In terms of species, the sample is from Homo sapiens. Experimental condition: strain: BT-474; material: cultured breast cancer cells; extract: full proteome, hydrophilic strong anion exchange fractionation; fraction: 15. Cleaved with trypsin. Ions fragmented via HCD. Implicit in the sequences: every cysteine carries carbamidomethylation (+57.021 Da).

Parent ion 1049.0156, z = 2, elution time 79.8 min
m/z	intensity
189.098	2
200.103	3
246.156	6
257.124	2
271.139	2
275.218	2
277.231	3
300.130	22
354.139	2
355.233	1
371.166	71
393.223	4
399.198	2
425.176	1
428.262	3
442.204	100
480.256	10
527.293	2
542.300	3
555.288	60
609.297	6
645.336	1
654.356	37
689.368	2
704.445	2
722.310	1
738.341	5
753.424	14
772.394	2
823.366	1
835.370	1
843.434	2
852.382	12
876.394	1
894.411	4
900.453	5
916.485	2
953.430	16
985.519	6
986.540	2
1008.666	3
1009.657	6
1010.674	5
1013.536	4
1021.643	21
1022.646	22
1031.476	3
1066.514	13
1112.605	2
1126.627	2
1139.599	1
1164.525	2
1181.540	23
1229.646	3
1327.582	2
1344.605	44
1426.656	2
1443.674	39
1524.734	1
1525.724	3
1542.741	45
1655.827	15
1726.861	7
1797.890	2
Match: [Carbamyl]-GAQAAIVVYDITNEESFAR
Match probability: 0.99
Mods: carbamylation on the N-terminus
Calculated mass: 2096.0174 Da
Mass error: -0.4 ppm
Matched intensity: 83%
Bond coverage: 15 of 18
Protein's organism: Homo sapiens
Measured neutral mass: 2096.017 Da
Residues whose order the peaks leave open: G1-Q3, A18-R19
Ion assignments: b5 (442.204), b4 (371.166), b6 (555.288), y13 (1542.741), y11 (1344.605), y12 (1443.674), b7 (654.356), y10 (1181.540), b3 (300.130), y8 (953.430), y14 (1655.827), b8 (753.424), y9 (1066.514), y7 (852.382), y4 (480.256), y15 (1726.861), y2 (246.156), y5 (609.297), y6 (738.341), y3 (393.223), internal AQ (200.103), y13-NH3 (1525.724), y11-NH3 (1327.582), y16 (1797.890), y12-NH3 (1426.656), internal AQA (271.139), b4-NH3 (354.139), b9 (916.485), a6 (527.293), b5-NH3 (425.176), y13-H2O (1524.734), internal AAIV (355.233)